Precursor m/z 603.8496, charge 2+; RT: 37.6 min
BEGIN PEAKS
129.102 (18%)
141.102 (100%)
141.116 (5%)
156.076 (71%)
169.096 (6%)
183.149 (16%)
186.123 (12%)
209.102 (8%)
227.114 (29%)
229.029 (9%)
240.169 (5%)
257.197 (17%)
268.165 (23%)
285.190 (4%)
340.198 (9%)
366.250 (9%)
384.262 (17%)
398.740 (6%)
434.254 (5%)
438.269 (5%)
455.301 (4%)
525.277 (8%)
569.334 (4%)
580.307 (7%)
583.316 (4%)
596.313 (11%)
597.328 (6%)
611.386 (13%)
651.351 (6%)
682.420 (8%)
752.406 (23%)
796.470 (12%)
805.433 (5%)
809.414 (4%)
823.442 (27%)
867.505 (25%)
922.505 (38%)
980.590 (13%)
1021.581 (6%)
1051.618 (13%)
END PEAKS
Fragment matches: y1 156.076; b1 186.123; y2-H2O 209.102; y2 227.114; a2 257.197; b2-NH3 268.165; b2 285.190; y3 340.198; b3-H2O 366.250; b3 384.262; b8(2+) 398.740; b9(2+) 434.254; b4-NH3 438.269; b4 455.301; y5 525.277; y6 596.313; b6 611.386; b7 682.420; y8 752.406; b8 796.470; y9 823.442; b9 867.505; y10 922.505; b10 980.590; y11 1021.581; b11 1051.618
Best candidate: [Carbamidomethyl]-KVVAGVANALAH, probability 70% / K[Carbamidomethyl]VVAGVANALAH, probability 20%
Precursor neutral mass: 1205.685 Da

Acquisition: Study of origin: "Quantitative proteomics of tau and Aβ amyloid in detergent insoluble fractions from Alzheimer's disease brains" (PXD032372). Organism: Homo sapiens. Recorded for this sample: material: frontal cortex; clinical group: Alzheimer's disease. Digestion protease: Lys-N. Instrument and fragmentation method: Orbitrap Eclipse, HCD.